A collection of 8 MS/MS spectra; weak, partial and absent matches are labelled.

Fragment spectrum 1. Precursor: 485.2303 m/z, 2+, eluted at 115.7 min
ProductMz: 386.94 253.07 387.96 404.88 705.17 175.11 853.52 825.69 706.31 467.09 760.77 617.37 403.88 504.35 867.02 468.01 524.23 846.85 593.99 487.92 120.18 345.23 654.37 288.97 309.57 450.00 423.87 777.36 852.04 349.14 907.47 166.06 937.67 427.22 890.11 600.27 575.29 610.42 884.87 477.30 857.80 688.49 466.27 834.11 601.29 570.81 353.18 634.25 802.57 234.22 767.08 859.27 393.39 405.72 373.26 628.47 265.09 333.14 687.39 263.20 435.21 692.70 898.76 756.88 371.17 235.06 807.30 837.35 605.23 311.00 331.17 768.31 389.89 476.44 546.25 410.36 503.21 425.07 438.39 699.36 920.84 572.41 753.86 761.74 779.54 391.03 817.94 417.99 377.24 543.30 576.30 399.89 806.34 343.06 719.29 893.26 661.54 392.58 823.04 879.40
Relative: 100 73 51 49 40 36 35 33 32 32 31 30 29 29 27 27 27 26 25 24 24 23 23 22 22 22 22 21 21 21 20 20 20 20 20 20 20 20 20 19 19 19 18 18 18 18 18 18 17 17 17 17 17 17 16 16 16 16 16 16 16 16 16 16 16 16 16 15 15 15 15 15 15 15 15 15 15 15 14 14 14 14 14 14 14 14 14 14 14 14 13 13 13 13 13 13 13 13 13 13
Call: AMGIMNSFV - likely
Assigned peaks:
* 120.18 = F immonium
* 175.11 = a2
* 265.09 = y2
* 373.26 = b4
* 466.27 = y4
* 476.44 = precursor-H2O 2+
* 504.35 = b5
* 600.27 = b6-H2O
* 687.39 = b7-H2O
* 705.17 = b7

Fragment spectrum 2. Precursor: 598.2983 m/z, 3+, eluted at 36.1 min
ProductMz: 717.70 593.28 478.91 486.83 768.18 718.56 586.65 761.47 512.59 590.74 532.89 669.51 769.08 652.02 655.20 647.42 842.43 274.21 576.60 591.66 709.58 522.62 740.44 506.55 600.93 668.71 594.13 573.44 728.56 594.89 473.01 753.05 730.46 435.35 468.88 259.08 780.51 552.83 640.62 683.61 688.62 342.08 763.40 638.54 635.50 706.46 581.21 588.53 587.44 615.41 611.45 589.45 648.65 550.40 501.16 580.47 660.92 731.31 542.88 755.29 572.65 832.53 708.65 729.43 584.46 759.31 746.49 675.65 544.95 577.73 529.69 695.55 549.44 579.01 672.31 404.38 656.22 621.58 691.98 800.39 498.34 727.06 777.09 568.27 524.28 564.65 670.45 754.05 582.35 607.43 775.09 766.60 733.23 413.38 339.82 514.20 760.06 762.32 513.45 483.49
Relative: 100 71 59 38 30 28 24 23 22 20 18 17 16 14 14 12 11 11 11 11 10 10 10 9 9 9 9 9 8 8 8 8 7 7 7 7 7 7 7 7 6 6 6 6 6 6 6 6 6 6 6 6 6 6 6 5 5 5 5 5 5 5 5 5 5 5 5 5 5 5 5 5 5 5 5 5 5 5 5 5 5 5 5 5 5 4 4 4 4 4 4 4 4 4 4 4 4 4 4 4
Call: EETPGQRPAVTETHQL - probable
Modifications: none
Chemical formula: C75H121N23O28
Assigned peaks:
* 259.08 = b2
* 478.91 = y13 3+
* 514.20 = b5
* 576.60 = y10 2+
* 668.71 = y12 2+
* 717.70 = y13 2+
* 728.56 = y6
* 729.43 = y6 13C
* 768.18 = y14 2+

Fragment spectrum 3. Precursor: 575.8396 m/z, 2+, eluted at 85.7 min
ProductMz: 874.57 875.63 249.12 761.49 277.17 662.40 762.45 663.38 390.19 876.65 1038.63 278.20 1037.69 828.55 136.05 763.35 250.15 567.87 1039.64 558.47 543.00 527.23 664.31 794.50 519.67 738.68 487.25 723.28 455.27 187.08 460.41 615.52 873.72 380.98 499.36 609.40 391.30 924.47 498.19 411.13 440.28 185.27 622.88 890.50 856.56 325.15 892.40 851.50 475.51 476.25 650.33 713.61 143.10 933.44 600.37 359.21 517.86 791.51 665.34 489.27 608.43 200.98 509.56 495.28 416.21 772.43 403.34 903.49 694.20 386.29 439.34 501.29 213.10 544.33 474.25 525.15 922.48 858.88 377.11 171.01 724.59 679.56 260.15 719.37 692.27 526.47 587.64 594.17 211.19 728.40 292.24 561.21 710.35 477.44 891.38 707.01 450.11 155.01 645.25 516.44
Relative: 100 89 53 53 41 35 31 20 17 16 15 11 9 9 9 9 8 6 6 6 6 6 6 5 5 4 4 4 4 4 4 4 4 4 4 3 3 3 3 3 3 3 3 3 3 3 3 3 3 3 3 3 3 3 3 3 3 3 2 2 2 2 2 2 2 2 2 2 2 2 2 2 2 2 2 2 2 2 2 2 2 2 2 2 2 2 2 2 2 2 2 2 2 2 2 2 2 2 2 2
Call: LYLVSDTVLK - confident
Modifications: none
Chemical formula: C54H91N11O16
Assigned peaks:
* 136.05 = Y immonium
* 249.12 = a2
* 277.17 = b2
* 359.21 = y3
* 390.19 = b3
* 391.30 = b3 13C
* 460.41 = y4
* 489.27 = b4
* 662.40 = y6
* 663.38 = y6 13C
* 761.49 = y7
* 762.45 = y7 13C
* 856.56 = y8-H2O
* 874.57 = y8
* 1037.69 = y9

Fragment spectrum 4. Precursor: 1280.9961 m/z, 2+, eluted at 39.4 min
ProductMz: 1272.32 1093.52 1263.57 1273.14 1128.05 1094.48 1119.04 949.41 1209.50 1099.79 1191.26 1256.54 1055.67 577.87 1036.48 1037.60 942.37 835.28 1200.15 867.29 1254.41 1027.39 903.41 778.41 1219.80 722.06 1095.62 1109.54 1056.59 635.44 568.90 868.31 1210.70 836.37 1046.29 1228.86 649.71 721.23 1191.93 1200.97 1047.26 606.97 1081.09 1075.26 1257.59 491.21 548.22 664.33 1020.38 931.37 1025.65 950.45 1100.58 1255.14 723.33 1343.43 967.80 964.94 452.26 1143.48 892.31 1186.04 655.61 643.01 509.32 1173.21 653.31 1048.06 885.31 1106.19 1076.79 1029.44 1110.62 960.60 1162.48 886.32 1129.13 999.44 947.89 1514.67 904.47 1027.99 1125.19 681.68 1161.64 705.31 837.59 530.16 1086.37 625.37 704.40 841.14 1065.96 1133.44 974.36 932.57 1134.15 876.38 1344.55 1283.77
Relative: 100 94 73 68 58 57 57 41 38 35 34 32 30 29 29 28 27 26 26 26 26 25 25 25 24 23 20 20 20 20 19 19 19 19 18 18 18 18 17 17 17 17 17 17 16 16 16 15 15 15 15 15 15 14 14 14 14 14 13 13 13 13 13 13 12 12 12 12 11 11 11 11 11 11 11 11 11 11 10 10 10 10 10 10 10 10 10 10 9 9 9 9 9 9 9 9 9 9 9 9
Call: GSYGSGGSSYGSGGGSYGSGGGGGGHGSYGS - confident
Modifications: none
Chemical formula: C103H141N33O45
Assigned peaks:
* 452.26 = b5
* 491.21 = b6-H2O
* 509.32 = b6
* 548.22 = b7-H2O
* 653.31 = b8
* 664.33 = y7
* 721.23 = y8
* 778.41 = y9
* 835.28 = y10
* 885.31 = b10-H2O
* 892.31 = y11
* 903.41 = b10
* 904.47 = b10 13C
* 931.37 = y12-H2O
* 932.57 = y12-H2O 13C
* 942.37 = b11-H2O
* 949.41 = y12
* 950.45 = y12 13C
* 1029.44 = b12-H2O
* 1036.48 = y13
* 1055.67 = y26 2+
* 1086.37 = b13-H2O
* 1093.52 = y14
* 1094.48 = y14 13C
* 1143.48 = b14-H2O
* 1161.64 = b14
* 1256.54 = y15
* 1257.59 = y15 13C
* 1272.32 = precursor-H2O 2+
* 1343.43 = y16
* 1344.55 = y16 13C
* 1514.67 = y19

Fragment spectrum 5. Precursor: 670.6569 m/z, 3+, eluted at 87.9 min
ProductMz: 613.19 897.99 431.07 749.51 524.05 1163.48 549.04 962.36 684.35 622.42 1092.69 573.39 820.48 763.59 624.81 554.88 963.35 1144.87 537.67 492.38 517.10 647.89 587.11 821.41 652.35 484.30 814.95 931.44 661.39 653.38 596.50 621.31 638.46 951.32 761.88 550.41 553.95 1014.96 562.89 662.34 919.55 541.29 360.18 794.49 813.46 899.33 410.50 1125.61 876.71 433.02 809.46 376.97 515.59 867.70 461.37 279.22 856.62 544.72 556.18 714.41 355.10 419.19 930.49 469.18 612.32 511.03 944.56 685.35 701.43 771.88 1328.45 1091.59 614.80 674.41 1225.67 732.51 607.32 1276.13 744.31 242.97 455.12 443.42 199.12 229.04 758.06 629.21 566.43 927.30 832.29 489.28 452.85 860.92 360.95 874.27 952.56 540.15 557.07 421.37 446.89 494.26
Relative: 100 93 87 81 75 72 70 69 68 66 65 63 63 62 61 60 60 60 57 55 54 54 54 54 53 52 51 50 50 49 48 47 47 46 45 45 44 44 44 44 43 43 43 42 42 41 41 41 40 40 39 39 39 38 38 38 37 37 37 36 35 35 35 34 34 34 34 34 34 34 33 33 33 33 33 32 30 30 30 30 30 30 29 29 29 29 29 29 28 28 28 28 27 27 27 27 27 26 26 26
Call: HQILEQAVEDYAETVHQ - confident
Modifications: none
Chemical formula: C87H132N24O31
Assigned peaks:
* 242.97 = y4 2+
* 484.30 = y4
* 492.38 = b4
* 613.19 = y5
* 621.31 = b5
* 684.35 = y6
* 685.35 = y6 13C
* 749.51 = b6
* 820.48 = b7
* 919.55 = b8
* 962.36 = y8
* 1091.59 = y9
* 1163.48 = b10

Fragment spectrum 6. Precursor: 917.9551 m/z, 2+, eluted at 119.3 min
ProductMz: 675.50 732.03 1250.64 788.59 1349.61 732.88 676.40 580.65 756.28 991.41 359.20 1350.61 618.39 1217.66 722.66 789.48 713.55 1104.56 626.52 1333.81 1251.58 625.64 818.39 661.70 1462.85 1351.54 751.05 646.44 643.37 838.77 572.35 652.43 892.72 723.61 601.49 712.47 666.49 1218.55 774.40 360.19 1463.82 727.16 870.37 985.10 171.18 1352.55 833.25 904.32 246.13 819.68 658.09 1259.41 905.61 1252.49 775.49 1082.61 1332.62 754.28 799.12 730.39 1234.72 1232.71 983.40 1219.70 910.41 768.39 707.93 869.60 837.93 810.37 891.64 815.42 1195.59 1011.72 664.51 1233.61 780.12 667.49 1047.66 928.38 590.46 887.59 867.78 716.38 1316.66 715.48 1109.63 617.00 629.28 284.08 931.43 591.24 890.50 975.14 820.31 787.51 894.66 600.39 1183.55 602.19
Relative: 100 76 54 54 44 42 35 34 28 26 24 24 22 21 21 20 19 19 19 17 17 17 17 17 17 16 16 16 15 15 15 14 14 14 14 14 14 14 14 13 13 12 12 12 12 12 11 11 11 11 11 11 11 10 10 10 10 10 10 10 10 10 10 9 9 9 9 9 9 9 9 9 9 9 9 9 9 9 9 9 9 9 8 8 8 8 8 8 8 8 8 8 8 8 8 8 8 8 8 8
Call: NMITGTSQADC[Carbamidomethyl]AVLIVAA - probable
Modifications: carbamidomethylation on C11
Chemical formula: C76H131N21O27S2
Assigned peaks:
* 246.13 = b2
* 359.20 = b3
* 600.39 = b6-H2O
* 618.39 = b6
* 815.42 = b8-H2O
* 931.43 = y9
* 1217.66 = y12
* 1218.55 = y12 13C
* 1250.64 = b12
* 1251.58 = b12 13C
* 1332.62 = b13-NH3
* 1349.61 = b13
* 1350.61 = b13 13C
* 1462.85 = b14
* 1463.82 = b14 13C

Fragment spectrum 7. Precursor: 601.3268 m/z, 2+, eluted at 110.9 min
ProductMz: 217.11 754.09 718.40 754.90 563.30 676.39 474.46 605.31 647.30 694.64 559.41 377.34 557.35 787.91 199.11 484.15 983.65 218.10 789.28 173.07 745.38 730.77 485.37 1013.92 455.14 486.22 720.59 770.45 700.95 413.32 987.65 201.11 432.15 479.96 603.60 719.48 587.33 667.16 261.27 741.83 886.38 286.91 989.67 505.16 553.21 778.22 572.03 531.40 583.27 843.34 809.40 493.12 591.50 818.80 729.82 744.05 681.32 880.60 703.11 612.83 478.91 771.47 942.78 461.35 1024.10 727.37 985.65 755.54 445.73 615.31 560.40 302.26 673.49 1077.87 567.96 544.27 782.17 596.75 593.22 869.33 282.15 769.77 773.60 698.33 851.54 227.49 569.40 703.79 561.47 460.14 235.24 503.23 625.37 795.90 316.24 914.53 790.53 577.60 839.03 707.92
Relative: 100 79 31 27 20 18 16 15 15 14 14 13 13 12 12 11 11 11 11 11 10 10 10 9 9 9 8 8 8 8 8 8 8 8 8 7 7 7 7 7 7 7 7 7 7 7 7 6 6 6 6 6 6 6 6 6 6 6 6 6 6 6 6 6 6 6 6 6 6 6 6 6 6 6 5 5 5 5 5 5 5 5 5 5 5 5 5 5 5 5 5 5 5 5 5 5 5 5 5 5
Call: ILDSFAAAPVPT - confident
Modifications: none
Chemical formula: C56H88N12O17
Assigned peaks:
* 199.11 = a2 or y2-H2O
* 217.11 = y2
* 316.24 = y3
* 413.32 = y4
* 484.15 = y5
* 647.30 = b6
* 718.40 = b7
* 719.48 = b7 13C
* 789.28 = b8
* 886.38 = b9

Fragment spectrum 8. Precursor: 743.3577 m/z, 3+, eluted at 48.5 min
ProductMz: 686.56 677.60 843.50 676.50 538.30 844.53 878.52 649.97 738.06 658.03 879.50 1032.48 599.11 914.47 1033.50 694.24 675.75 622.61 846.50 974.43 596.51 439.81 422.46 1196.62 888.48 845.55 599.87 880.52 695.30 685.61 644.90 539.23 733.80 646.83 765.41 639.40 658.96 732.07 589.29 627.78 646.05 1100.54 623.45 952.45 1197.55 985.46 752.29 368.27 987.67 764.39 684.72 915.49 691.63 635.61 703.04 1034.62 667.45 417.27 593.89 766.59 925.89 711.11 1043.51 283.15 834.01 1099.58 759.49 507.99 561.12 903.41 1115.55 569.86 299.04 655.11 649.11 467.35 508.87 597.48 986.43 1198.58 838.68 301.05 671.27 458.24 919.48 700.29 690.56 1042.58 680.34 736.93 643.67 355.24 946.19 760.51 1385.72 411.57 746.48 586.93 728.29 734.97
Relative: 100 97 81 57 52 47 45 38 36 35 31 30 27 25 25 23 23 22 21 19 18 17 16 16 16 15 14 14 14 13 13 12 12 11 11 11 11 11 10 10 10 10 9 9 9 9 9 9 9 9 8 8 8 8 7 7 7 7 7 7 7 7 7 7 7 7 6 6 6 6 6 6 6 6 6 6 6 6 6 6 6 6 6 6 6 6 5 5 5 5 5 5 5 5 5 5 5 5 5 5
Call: unassigned

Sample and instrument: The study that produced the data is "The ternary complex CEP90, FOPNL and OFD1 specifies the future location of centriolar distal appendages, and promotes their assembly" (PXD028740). The specimen is from Homo sapiens. Sample details: strain: HEK293 Flp-In T-REx; material: centrosome-nucleus complexes; extract: streptavidin pull-down (BioID). The proteins were cleaved with trypsin. Peptides were fragmented with CID and the spectra were recorded on Orbitrap Fusion. Fragment m/z values are accurate only to about 0.5.